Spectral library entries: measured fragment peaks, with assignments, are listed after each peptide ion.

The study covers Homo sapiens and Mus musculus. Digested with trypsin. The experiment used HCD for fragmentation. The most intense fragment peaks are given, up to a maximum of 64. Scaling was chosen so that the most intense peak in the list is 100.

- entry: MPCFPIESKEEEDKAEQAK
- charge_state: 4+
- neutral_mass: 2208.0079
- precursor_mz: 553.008
1176.5280 [12.4] "y10",
1057.4731 [6.7],
1047.4905 [10.6] "y9",
990.9636 [18.9] "y17^2+",
939.4579 [26.0] "y16^2+",
918.4464 [5.9] "y8",
879.3701 [18.1],
865.9245 [100.0] "y15^2+",
856.9215 [14.2] "y15-H2O^2+",
817.4011 [26.3] "y14^2+",
789.4030 [7.2] "y7",
760.8560 [38.1] "y13^2+",
752.3487 [13.3] "y13-NH3^2+",
751.8503 [11.4] "y13-H2O^2+",
734.9128 [14.6],
715.3958 [6.4],
696.3361 [22.6] "y12^2+",
693.3273 [34.5] "y18^3+",
687.3204 [7.0] "y12-H2O^2+",
678.3756 [11.6],
677.8646 [6.3],
674.3768 [7.2] "y6",
669.3576 [6.5],
660.3606 [7.6],
652.8178 [7.9] "y11^2+",
626.6400 [20.3] "y16^3+",
614.3403 [15.0],
613.8405 [9.9],
588.7709 [8.3] "y10^2+",
579.7662 [8.2] "y10-H2O^2+",
578.3031 [8.2],
577.6192 [57.2] "y15^3+",
548.2689 [7.9],
548.0240 [11.2],
547.7720 [6.5],
546.2874 [20.1] "y5",
520.4990 [42.2] "y18^4+ M+1",
520.2488 [48.6] "y18^4+",
520.0076 [6.8],
516.2466 [17.8],
475.2477 [7.8] "y4",
464.5577 [14.5] "y12^3+",
462.9197 [12.1],
445.1894 [7.5] "int. PCFP",
395.2081 [10.2] "y7^2+",
388.2170 [7.5],
348.1367 [25.3] "int. PCF",
340.1866 [7.4] "int. PIE",
223.0891 [20.7],
218.1498 [6.5] "y2",
216.1343 [6.5] "int. SK",
211.1434 [9.7] "int. PI",
201.0688 [59.5] "int. PC",
199.1794 [10.3],
186.0867 [19.9],
183.1486 [17.5] "int. PI-CO",
181.0966 [6.4],
175.1183 [7.1],
173.0740 [24.1] "int. PC-CO",
147.1123 [14.9] "y1",
136.0757 [7.5],
130.0858 [7.9] "y1-NH3",
129.1021 [42.9] "y1-H2O",
120.0806 [21.8] "immonium F"
END
ID confidence: near certain